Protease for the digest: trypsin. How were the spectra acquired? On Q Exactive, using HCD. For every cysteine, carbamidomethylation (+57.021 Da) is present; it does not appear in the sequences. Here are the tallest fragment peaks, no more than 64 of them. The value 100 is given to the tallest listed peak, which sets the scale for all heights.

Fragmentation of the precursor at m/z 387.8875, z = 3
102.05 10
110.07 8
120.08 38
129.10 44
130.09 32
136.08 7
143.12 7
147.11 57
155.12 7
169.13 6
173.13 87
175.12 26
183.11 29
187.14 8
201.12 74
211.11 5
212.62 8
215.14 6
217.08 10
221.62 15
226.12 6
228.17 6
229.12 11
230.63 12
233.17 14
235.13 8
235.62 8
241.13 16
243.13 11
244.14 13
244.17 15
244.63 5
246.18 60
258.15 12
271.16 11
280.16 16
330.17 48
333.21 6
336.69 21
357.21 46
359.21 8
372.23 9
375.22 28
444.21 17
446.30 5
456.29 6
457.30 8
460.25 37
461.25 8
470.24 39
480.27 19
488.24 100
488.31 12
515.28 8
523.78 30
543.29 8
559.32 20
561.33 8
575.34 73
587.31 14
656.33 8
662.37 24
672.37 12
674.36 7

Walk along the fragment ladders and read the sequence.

The neutral mass is 1160.641 Da for the 3+ precursor at m/z 387.8875.

The y series goes from the C-terminus, and its starting value is water plus a proton (19.018):
y1 147.11: +128.09 = K
y2 246.18: +99.07 = V
y3 375.22: +129.04 = E
y4 488.31: +113.09 = L/I
y5 575.34: +87.03 = S
Step from the final y ion to the whole peptide (MH+): 586.31 = a gap, left open

From a start of one proton (1.007), the b ions read from the N-terminal end:
b ion 488.24: +487.23 = a gap, left open
b ion 587.31: +99.07 = V

Combined: [gap 487.23]VSLEVK. These steps give only the mass of each gap. Read L as L or I.

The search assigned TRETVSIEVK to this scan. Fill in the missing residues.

TRET accounts for the 487.23 gap (calc. 487.239).
Peptide mass: 1160.640 Da (calculated).

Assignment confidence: secure, 99%
Peak annotations:
488.24: b4
575.34: y5
246.18: y2
147.11: y1
330.17: ETV internal
357.21: y3-18
129.10: y1-18
470.24: b4-18
460.25: a4
130.09: y1-17
375.22: y3
559.32: a5
241.13: b2-17
587.31: b5
488.31: y4
102.05: immonium E
359.21: a3
235.62: b4-18^2
656.33: b6-18
228.17: y2-18
244.63: b4^2